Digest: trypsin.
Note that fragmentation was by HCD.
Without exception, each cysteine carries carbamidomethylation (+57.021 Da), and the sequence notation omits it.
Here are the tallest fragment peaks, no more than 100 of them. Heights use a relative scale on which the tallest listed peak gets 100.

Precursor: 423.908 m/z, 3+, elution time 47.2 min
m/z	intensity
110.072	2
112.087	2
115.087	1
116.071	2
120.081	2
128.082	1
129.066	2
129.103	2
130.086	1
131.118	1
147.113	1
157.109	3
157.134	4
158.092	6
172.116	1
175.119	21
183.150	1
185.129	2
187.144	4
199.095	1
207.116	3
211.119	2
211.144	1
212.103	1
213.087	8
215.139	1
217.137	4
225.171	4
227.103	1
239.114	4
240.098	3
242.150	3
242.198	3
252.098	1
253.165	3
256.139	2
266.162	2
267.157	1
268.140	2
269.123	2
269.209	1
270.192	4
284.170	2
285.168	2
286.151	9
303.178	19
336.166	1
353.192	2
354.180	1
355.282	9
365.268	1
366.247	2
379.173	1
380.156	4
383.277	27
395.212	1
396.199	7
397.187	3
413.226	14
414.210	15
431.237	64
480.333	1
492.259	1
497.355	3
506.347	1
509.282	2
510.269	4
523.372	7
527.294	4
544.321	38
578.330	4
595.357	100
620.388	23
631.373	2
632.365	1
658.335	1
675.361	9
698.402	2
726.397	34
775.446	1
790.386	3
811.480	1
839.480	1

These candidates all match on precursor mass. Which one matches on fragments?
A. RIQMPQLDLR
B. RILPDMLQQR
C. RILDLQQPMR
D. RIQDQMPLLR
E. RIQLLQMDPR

B fits best. Matching b and y ions: 2 for A, 12 for B, 3 for C, 2 for D and 2 for E.

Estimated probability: 0.99
Marked peaks: 112.09 = imm. R-NH3, 157.11 = y_1-H2O, 158.09 = y_1-NH3, 175.12 = y_1, 183.15 = int(LP-CO), 211.14 = int(LP), 213.09 = int(PD), 242.15 = int(LQ), 242.20 = a_2, 253.17 = b_2-NH3, 270.19 = b_2, 285.17 = y_2-H2O, 286.15 = y_2-NH3, 303.18 = y_2, 355.28 = a_3, 365.27 = b_3-H2O, 366.25 = b_3-NH3, 383.28 = b_3, 413.23 = y_3-H2O, 414.21 = y_3-NH3, 431.24 = y_3, 480.33 = b_4, 527.29 = y_4-NH3, 544.32 = y_4, 578.33 = b_5-NH3, 595.36 = b_5, 658.34 = y_5-NH3, 675.36 = y_5, 698.40 = a_6, 726.40 = b_6, 790.39 = y_6, 839.48 = b_7